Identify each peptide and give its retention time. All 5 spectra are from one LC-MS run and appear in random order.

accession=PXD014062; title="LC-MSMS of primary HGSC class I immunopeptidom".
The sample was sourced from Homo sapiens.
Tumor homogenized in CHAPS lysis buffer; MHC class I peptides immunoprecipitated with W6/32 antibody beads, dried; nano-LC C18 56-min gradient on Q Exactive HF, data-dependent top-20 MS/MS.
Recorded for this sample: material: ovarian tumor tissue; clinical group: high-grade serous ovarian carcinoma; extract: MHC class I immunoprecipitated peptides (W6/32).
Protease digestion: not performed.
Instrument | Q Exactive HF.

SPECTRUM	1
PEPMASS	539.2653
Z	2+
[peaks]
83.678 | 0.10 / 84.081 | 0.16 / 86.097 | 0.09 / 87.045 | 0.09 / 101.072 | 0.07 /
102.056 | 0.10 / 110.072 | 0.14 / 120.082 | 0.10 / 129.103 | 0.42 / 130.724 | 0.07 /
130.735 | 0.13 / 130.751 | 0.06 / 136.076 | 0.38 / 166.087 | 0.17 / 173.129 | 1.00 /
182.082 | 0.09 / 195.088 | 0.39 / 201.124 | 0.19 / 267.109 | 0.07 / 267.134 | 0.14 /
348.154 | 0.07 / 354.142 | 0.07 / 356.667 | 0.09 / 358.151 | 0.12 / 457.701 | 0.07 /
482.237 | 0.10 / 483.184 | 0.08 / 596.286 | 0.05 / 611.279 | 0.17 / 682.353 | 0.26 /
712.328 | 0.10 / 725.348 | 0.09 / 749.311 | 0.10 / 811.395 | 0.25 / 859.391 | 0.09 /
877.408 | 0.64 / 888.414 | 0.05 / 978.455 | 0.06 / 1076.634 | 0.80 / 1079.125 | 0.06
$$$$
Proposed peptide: TVKSEHETF (high, 99%)
Marked peaks:
mz,ion
173.13,a2
877.41,y7
682.35,b6
811.40,b7
201.12,b2
166.09,y1
84.08,Imm-K-NH3
267.13,y2
110.07,Imm-H
102.06,Imm-E
120.08,Imm-F
482.24,KSEH internal
749.31,y6
859.39,y7-H2O
483.18,SEHE internal
267.11,EH internal
354.14,SEH internal
tR = 26.1 min

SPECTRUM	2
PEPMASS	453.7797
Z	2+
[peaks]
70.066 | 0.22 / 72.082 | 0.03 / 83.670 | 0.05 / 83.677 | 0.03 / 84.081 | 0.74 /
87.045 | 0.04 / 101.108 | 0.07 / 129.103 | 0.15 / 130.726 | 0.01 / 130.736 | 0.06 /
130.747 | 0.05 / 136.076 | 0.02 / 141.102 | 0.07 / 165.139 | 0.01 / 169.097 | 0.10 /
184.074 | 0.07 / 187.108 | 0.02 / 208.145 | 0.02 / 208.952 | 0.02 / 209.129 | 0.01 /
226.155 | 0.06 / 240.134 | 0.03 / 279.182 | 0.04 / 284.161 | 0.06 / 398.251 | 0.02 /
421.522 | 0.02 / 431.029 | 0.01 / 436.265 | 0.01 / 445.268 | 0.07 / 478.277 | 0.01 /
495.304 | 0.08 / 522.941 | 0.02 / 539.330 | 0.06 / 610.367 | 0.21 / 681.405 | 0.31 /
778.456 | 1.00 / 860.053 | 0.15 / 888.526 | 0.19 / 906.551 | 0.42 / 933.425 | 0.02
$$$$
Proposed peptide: KPAAVRPPA (high, 99%)
Marked peaks:
mz,ion
778.46,y8
84.08,Imm-K-NH3
906.55,precursor
681.41,y7
70.07,Imm-P
610.37,y6
169.10,y2-H2O
495.30,PAAVR internal
445.27,precursor-NH3++
101.11,a1
284.16,y3
539.33,y5
226.16,b2
279.18,b3-H2O
240.13,PAA internal
72.08,Imm-V
398.25,AAVR internal
187.11,y2
208.15,b2-H2O
209.13,b2-NH3
tR = 19.7 min

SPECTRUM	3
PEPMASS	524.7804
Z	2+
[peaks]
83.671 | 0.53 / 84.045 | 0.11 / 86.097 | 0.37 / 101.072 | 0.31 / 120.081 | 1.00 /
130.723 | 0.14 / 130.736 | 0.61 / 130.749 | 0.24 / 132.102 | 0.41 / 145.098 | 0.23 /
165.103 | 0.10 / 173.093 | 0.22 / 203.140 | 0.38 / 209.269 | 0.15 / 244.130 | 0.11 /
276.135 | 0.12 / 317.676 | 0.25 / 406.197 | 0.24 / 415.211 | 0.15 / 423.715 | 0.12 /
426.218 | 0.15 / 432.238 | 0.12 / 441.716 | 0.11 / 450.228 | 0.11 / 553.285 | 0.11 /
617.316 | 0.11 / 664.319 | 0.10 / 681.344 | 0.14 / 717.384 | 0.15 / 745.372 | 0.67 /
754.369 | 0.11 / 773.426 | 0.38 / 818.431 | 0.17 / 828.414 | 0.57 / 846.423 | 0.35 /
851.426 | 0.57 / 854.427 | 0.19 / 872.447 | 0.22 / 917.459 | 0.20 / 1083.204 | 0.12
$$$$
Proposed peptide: FQRQGQTAL (high, 99%)
Marked peaks:
mz,ion
120.08,Imm-F
745.37,b6
828.41,b7-H2O
132.10,y1
203.14,y2
773.43,y7
86.10,Imm-L/I
846.42,b7
101.07,Imm-Q
145.10,TA-CO internal
173.09,TA internal
917.46,b8
818.43,a7
415.21,b3-NH3
717.38,a6
423.72,b7++
276.14,b2
432.24,b3
617.32,b5
450.23,b8-H2O++
84.05,Imm-Q-NH3
tR = 34.3 min

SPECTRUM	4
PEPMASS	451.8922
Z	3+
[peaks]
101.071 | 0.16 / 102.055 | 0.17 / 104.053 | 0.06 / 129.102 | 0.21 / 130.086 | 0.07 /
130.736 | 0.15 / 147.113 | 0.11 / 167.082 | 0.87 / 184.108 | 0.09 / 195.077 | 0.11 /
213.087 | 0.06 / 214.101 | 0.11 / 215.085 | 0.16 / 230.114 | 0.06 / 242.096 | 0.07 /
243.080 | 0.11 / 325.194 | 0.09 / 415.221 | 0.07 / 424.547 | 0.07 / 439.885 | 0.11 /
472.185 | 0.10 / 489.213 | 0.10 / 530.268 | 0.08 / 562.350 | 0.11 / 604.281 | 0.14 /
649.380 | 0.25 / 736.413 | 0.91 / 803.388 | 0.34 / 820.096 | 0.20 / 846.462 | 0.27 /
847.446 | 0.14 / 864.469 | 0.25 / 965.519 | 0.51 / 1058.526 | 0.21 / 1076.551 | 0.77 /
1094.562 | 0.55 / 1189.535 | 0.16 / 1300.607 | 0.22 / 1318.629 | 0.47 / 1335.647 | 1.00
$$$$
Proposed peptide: QMETQSSMRKK (high, 99%)
Marked peaks:
mz,ion
736.41,y6
1076.55,y9-H2O
1094.56,y9
965.52,y8
846.46,y7-H2O
649.38,y5
864.47,y7
129.10,y1-H2O
102.06,Imm-E
101.07,a1
1189.54,b10-H2O
847.45,y7-NH3
604.28,b10++
243.08,b2-NH3
147.11,y1
562.35,y4
472.19,b4-H2O
325.19,y5++
130.09,y1-NH3
242.10,b2-H2O
104.05,Imm-M
230.11,TQ internal
tR = 11.8 min

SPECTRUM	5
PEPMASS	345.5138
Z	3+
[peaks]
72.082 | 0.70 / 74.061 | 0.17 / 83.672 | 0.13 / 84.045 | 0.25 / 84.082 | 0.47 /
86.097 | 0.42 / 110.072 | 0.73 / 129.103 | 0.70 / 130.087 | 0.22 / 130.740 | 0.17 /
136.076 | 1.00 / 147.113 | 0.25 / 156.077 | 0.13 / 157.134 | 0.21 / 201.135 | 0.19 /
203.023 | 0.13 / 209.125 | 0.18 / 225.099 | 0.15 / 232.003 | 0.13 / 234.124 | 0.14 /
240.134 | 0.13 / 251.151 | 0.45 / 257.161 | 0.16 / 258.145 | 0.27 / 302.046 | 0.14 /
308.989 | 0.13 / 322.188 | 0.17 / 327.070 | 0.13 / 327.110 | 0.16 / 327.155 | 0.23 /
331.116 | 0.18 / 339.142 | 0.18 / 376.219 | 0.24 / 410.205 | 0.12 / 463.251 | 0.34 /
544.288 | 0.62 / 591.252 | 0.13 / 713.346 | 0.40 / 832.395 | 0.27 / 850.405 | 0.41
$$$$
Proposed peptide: ALHSYSTQK (high, 99%)
Marked peaks:
mz,ion
136.08,Imm-Y
110.07,Imm-H
129.10,y1-H2O
84.08,Imm-K-NH3
251.15,LH internal
86.10,Imm-L/I
850.41,y7
713.35,y6
463.25,y4
832.40,y7-H2O
258.15,y2-NH3
147.11,y1
84.05,Imm-Q-NH3
376.22,y3
130.09,y1-NH3
157.13,a2
322.19,b3
74.06,y1++
257.16,y2-H2O
225.10,HS internal
tR = 15.4 min